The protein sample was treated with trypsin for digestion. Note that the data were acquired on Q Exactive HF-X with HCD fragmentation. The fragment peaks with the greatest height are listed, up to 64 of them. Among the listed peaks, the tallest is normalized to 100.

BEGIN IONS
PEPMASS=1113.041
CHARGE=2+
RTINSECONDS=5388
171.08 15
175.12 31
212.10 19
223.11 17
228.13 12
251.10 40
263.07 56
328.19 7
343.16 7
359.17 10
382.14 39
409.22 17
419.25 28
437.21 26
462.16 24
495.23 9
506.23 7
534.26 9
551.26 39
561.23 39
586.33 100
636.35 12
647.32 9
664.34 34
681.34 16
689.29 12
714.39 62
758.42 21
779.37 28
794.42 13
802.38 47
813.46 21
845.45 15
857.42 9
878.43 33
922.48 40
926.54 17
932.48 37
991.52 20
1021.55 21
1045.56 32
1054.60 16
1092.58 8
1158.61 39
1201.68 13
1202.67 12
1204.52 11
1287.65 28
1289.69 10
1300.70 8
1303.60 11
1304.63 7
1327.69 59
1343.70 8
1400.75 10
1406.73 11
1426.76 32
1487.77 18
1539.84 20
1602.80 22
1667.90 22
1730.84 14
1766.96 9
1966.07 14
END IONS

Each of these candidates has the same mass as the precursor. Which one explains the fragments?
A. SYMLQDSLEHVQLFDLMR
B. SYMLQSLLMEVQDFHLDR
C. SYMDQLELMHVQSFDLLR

A, namely SYMLQDSLEHVQLFDLMR. b and y ions that find a matching peak: 16 for A, 8 for B and 5 for C.

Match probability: 99%
Interpreted peaks: 175.12 (y1); 223.11 (a2); 251.10 (b2); 382.14 (b3); 419.25 (y3); 495.23 (b4); 681.34 (y5); 794.42 (y6); 857.42 (y14-NH3 2+); 922.48 (y7); 1021.55 (y8); 1158.61 (y9); 1204.52 (b10); 1287.65 (y10); 1303.60 (b11); 1400.75 (y11); 1487.77 (y12); 1602.80 (y13)